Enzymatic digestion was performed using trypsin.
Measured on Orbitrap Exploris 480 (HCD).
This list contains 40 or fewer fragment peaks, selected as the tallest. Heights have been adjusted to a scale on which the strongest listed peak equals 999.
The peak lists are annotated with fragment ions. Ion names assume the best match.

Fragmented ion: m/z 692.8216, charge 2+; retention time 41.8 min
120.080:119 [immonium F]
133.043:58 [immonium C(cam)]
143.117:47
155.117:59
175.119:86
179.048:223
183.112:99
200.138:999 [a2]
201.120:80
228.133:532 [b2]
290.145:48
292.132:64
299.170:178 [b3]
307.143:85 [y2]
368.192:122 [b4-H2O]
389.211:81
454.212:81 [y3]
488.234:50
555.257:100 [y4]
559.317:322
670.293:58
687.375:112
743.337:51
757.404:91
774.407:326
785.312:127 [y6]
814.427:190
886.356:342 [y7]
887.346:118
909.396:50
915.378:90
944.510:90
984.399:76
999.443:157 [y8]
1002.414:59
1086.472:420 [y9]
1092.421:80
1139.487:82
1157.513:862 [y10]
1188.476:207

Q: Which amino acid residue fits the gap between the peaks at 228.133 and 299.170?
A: For a gap of 71.037, the match is alanine (A), with residue mass 71.037.

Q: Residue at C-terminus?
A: Lysine, i.e. K.

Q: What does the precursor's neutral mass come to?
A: It comes to 1383.629 Da, via (m/z − 1.00728) × 2.

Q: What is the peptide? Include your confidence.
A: NIASITDDTFC[+57.0215]K
Posterior probability: 99%